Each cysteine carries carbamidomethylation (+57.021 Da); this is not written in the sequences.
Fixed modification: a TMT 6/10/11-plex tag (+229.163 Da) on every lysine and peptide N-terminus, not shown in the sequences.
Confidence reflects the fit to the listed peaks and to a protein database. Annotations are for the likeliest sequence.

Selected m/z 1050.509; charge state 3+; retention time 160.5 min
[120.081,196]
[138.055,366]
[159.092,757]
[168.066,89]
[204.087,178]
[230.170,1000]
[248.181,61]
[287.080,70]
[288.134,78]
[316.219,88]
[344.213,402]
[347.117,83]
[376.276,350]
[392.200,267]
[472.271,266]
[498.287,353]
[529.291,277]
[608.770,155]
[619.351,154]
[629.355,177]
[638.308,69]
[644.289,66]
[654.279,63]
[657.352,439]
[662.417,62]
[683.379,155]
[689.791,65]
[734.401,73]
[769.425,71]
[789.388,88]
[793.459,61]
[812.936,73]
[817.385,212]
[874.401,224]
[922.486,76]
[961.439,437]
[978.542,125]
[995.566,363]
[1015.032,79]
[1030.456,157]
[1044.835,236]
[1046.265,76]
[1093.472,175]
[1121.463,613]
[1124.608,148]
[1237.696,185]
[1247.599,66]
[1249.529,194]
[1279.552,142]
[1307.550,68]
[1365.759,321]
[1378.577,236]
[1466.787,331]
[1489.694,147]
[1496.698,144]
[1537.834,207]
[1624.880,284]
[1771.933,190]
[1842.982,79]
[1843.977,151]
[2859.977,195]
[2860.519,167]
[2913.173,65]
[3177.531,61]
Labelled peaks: 120.081 (F immonium); 159.092 (W immonium); 230.170 (tag ion); 316.219 (a1); 344.213 (b1); 347.117 (int(CW)); 376.276 (y1); 472.271 (b2); 498.287 (y6++); 529.291 (b3); 619.351 (y8++); 629.355 (a4); 657.352 (b4); 662.417 (y3-NH3); 683.379 (y10++); 769.425 (y12++); 789.388 (a5); 793.459 (y4-NH3); 812.936 (y13++); 817.385 (b5); 874.401 (b6); 961.439 (b7); 978.542 (y6-NH3); 995.566 (y6); 1015.032 (y16++); 1044.835 (p-NH3+++); 1093.472 (a8); 1121.463 (b8); 1124.608 (y7); 1237.696 (y8); 1279.552 (a9); 1307.550 (b9); 1365.759 (y10); 1378.577 (b10); 1466.787 (y11); 1537.834 (y12); 1624.880 (y13); 1771.933 (y14); 1842.982 (y15); 1843.977 (y15 M+1)
Hits:
#1 NQGQCGSCWAFSATGALEGQMFRK | 99%
PTMs: only the fixed ones
Elemental formula: C129[13C]8H211N37[15N]2O40S3
Explained intensity: 77%
Bonds covered: 18 of 23
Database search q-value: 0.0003
Protein match: Procathepsin L (CTSL, P07711)
Protein positions: 131-154
Species: Homo sapiens
Stretches of unproven order: G15-A16, G19-R23

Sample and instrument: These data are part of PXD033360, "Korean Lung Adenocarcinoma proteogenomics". The sample was taken from Homo sapiens. Proteolysis: trypsin. Acquisition: HCD on Q Exactive.